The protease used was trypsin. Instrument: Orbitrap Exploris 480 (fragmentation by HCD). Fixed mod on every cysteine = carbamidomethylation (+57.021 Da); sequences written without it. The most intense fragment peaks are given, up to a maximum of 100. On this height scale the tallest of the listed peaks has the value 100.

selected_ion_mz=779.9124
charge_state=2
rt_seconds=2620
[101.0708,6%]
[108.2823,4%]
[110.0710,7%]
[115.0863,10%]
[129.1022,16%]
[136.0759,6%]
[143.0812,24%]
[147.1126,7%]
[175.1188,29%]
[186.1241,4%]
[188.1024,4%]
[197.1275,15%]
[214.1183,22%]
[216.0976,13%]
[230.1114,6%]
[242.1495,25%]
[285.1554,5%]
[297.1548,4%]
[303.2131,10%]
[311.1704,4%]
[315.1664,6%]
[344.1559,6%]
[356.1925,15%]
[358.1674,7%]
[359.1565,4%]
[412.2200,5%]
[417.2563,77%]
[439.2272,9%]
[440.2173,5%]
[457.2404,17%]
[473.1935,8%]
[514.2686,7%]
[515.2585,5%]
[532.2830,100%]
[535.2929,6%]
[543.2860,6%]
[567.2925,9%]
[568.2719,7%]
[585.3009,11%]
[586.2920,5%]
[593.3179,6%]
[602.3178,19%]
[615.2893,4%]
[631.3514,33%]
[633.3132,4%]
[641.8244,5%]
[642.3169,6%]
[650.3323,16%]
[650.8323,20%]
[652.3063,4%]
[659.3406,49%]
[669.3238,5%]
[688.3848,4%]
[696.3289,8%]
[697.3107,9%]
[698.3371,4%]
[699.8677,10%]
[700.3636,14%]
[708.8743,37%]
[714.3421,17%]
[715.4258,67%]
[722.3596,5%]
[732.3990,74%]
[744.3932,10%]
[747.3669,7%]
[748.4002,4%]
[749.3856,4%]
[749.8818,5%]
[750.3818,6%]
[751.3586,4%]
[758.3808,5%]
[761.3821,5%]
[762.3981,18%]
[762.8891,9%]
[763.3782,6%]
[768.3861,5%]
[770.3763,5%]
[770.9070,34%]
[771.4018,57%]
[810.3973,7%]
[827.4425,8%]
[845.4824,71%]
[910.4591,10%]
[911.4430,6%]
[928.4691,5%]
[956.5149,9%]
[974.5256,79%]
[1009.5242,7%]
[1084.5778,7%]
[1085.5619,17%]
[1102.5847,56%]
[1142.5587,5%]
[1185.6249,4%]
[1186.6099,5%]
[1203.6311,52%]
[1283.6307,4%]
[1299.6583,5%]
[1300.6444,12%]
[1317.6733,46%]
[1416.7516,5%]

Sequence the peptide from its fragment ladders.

Neutral mass 1557.810 Da (precursor m/z 779.9124, 2+).

y series | from C-terminus | start H2O + H+ (19.018):
y1 175.1188: +156.1010 = R
y2 303.2131: +128.0943 = K
y3 417.2563: +114.0432 = N
y4 532.2830: +115.0267 = perhaps D
y5 631.3514: +99.0684 = V
y6 732.3990: +101.0476 = T
y7 845.4824: +113.0834 = L/I
y8 974.5256: +129.0432 = E
y9 1102.5847: +128.0591 = Q
y10 1203.6311: +101.0464 = T
y11 1317.6733: +114.0422 = N
y12 1416.7516: +99.0783 = V
MH+ minus the last y ion: 142.07 = perhaps A + A

b series from the N-terminal end, starting value H+ (1.007):
b2 143.0812: +142.0739 = perhaps A + A
b3 242.1495: +99.0683 = V
b4 356.1925: +114.0430 = N
b5 457.2404: +101.0479 = T
b6 585.3009: +128.0605 = Q
b7 714.3421: +129.0412 = E
b9 928.4691: +214.1270 = a gap (could be L/I + T, in either order)
b11 1142.5587: +214.0896 = a gap (could be D + V, in either order)
Delta (MH+ - H2O - last b): 398.25 = an unassigned stretch

Putting the steps together: <142.0739>VNTQELTV<115.0267>NKR. This is not a full sequence. Leu and Ile weigh the same, so both are written L.

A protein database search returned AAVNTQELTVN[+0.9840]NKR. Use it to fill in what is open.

The gap of 142.0739 is AA, calculated 142.074.
The gap of 115.0267 is N[+0.9840], calculated 115.027.
Its calculated mass is 1557.811 Da, and the precursor gives 1557.810.

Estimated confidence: 99%
Peak labels:
101.0708 immonium Q
115.0863 a(2)
143.0812 b(2)
175.1188 y(1)
186.1241 int(VN-CO)
188.1024 int(NT-CO)
214.1183 int(VN)
216.0976 int(NT)
230.1114 int(TQ)
242.1495 b(3)
285.1554 int(AVN)
297.1548 int(VNT-H2O)
303.2131 y(2)
315.1664 int(VNT)
344.1559 int(NTQ)
356.1925 b(4)
359.1565 int(TQE)
417.2563 y(3)
439.2272 b(5)-H2O
440.2173 b(5)-NH3
457.2404 b(5)
514.2686 y(4)-H2O
515.2585 y(4)-NH3
532.2830 y(4)
543.2860 y(9)-NH3++
567.2925 b(6)-H2O
568.2719 b(6)-NH3
585.3009 b(6)
593.3179 y(10)-H2O++
602.3178 y(10)++
631.3514 y(5)
650.3323 y(11)-H2O++
650.8323 y(11)-NH3++
659.3406 y(11)++
696.3289 b(7)-H2O
697.3107 b(7)-NH3
699.8677 y(12)-H2O++
700.3636 y(12)-NH3++
708.8743 y(12)++
714.3421 b(7)
732.3990 y(6)
744.3932 y(13)++
770.9070 p-H2O++
771.4018 p-NH3++
810.3973 b(8)-NH3
845.4824 y(7)
910.4591 b(9)-H2O
911.4430 b(9)-NH3
928.4691 b(9)
956.5149 y(8)-H2O
974.5256 y(8)
1009.5242 b(10)-H2O
1084.5778 y(9)-H2O
1085.5619 y(9)-NH3
1102.5847 y(9)
1142.5587 b(11)
1185.6249 y(10)-H2O
1186.6099 y(10)-NH3
1203.6311 y(10)
1299.6583 y(11)-H2O
1300.6444 y(11)-NH3
1317.6733 y(11)
1416.7516 y(12)